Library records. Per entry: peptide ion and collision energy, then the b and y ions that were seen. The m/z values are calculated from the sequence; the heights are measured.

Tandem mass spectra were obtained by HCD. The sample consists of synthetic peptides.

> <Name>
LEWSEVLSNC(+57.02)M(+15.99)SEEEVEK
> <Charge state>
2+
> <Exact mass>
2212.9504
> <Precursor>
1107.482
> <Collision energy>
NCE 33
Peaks
(1357.525,999) = y11
(243.134,708) = b2
(633.309,480) = y5
(1470.609,469) = y12
(375.224,419) = y3
(1270.493,249) = y10
(849.384,237) = y7
(276.155,189) = y2
(429.213,188) = b3
(516.245,181) = b4
(504.266,164) = y4
(1569.677,162) = y13
(147.113,150) = y1
(645.288,138) = b5

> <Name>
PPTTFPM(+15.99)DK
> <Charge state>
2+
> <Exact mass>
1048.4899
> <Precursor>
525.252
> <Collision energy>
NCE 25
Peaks
(476.726,999) = y8 2+
(952.444,350) = y8
(855.392,181) = y7
(506.228,163) = y4
(754.344,126) = y6
(903.392,93) = b8
(544.277,83) = b5
(147.113,77) = y1
(653.296,74) = y5
(262.140,57) = y2
(195.113,51) = b2
(788.365,40) = b7
(296.160,33) = b3
(428.199,13) = y7 2+
(397.208,12) = b4

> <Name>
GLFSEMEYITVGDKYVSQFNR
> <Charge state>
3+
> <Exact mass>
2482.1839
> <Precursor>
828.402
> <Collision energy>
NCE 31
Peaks
(1083.512,999) = y18 2+
(975.475,742) = y16 2+
(1213.589,601) = y20 2+
(1213.596,601) = y10
(1157.046,492) = y19 2+
(845.433,489) = y14 2+
(651.321,470) = y5
(171.113,457) = b2
(909.955,434) = y15 2+
(1413.712,413) = y12
(913.453,341) = y7
(1039.996,341) = y17 2+
(707.360,332) = y12 2+
(750.389,328) = y6
(175.119,297) = y1
(763.902,278) = y13 2+
(1312.664,260) = y11
(318.181,228) = b3
(1041.548,191) = y8
(656.836,152) = y11 2+
(1156.575,144) = y9
(405.213,117) = b4
(564.289,108) = y4

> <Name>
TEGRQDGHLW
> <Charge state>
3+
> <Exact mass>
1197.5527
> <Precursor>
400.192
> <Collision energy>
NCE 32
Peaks
(205.097,999) = y1
(318.181,447) = y2
(744.327,358) = b7
(484.738,310) = y8 2+
(549.260,225) = y9 2+
(231.098,212) = b2
(687.306,191) = b6
(456.228,139) = y7 2+
(441.197,131) = b8 2+
(881.386,81) = b8
(627.289,58) = y5

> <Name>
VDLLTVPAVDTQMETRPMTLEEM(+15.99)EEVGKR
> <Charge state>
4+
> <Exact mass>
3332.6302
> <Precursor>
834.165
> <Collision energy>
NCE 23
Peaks
(898.424,999) = y23 3+
(328.187,143) = b3
(931.447,115) = y24 3+
(641.387,55) = b6
(1347.133,55) = y23 2+
(441.271,44) = b4
(542.318,42) = b5
(1156.040,39) = y19 2+
(215.103,38) = b2
(1041.487,35) = y17 2+
(965.130,32) = y25 3+
(1050.029,29) = b19 2+
(1213.553,26) = y20 2+
(1298.606,25) = y22 2+
(1002.824,25) = y26 3+
(975.967,25) = y16 2+
(1263.088,23) = y21 2+
(175.119,22) = y1
(1040.519,19) = y27 3+
(842.394,16) = y21 3+
(911.445,15) = y15 2+
(860.921,14) = y14 2+
(782.871,14) = y13 2+

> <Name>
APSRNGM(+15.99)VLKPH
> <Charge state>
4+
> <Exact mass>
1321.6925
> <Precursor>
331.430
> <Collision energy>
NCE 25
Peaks
(417.892,999) = y11 3+
(253.130,326) = y2
(385.541,294) = y10 3+
(577.809,291) = y10 2+
(156.077,200) = y1
(494.309,128) = y4
(381.224,122) = y3
(593.377,74) = y5
(247.658,36) = y4 2+
(534.293,27) = y9 2+
(415.203,21) = b8 2+
(169.097,14) = b2

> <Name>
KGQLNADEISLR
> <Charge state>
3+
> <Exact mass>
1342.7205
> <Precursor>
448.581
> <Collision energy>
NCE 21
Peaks
(375.235,999) = y3
(488.319,506) = y4
(856.416,495) = b8
(617.362,315) = y5
(727.373,243) = b7
(732.389,168) = y6
(541.309,163) = b5
(612.346,158) = b6
(427.266,114) = b4
(244.663,100) = y4 2+
(271.158,92) = b5 2+
(288.203,86) = y2
(306.677,71) = b6 2+
(428.712,70) = b8 2+
(314.182,70) = b3
(364.190,66) = b7 2+
(803.426,51) = y7
(175.119,50) = y1
(366.698,30) = y6 2+
(528.770,19) = b10 2+
(188.121,19) = y3 2+
(309.184,8) = y5 2+
(969.500,7) = b9
(186.124,5) = b2

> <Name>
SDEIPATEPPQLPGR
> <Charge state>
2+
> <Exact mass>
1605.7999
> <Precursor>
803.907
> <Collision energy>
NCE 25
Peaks
(581.814,999) = y11 2+
(1162.621,801) = y11
(764.441,566) = y7
(332.109,492) = b3
(445.193,196) = b4
(843.373,130) = b8
(329.193,104) = y3
(893.484,102) = y8
(994.532,95) = y9
(203.066,70) = b2
(638.356,58) = y12 2+
(1065.569,44) = y10
(1278.621,36) = b12
(714.330,34) = b7
(382.724,31) = y7 2+
(542.246,12) = b5
(613.283,12) = b6
(442.277,10) = y4
(667.389,9) = y6

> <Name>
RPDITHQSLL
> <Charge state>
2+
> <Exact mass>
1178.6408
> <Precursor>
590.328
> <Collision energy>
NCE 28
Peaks
(468.238,999) = b8 2+
(424.722,682) = b7 2+
(524.780,374) = b9 2+
(720.379,334) = b6
(132.102,278) = y1
(583.320,99) = b5
(848.437,91) = b7
(360.693,75) = b6 2+
(811.467,58) = y7
(935.469,54) = b8
(460.277,50) = y4
(254.161,46) = b2

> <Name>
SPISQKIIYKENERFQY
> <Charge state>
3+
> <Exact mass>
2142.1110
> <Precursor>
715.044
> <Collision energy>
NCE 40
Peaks
(185.092,999) = b2
(985.437,819) = y7
(1113.532,766) = y8
(1276.596,759) = y9
(1389.680,643) = y10
(856.395,589) = y6
(182.081,420) = y1
(613.309,317) = y4
(298.176,287) = b3
(1502.764,277) = y11
(754.446,223) = b7
(742.352,192) = y5
(641.362,150) = b6
(385.208,144) = b4
(513.267,133) = b5
(557.270,83) = y8 2+

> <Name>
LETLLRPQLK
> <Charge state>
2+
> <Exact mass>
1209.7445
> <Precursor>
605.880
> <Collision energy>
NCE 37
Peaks
(968.625,999) = y8
(243.134,622) = b2
(147.113,613) = y1
(754.493,538) = y6
(1097.668,344) = y9
(485.308,335) = y4
(867.577,334) = y7
(344.182,248) = b3
(951.562,221) = b8
(641.409,175) = y5
(484.816,165) = y8 2+
(260.197,149) = y2
(726.451,131) = b6
(549.338,94) = y9 2+
(457.266,47) = b4
(434.292,38) = y7 2+